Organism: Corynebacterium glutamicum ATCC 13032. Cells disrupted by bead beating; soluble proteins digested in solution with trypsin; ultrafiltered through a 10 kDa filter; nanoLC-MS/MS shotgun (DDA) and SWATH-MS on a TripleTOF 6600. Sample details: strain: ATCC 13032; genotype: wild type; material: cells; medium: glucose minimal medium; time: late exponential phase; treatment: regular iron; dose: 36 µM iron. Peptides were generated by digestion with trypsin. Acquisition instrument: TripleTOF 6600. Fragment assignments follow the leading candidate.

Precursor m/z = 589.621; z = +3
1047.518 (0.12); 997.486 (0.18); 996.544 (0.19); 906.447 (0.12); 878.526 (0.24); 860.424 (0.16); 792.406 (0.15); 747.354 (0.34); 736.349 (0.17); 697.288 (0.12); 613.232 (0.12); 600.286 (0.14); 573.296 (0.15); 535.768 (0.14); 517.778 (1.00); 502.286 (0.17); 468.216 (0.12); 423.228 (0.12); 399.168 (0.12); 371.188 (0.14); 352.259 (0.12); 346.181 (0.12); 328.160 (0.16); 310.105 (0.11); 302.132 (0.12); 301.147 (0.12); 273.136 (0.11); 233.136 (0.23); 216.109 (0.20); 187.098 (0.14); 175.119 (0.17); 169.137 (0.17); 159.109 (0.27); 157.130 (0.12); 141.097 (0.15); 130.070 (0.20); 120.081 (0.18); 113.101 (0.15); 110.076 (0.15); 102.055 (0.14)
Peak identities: 175.119 is y1 | 502.286 is y4 | 600.286 is y5-NH3 | 747.354 is y6-NH3 | 860.424 is y7-NH3 | 573.296 is y10-NH3²⁺ | 233.136 is a2 | 102.055 is imm. E | 120.081 is imm. F
Ranked matches:
1. M(+15.99)LQESVDALFDNGRR (confidence 45%)
2. RM(+15.99)LQESVDALFDNGR (confidence 15%)
Another sequence also explains some of the peaks.
Observed mass: 1765.841 Da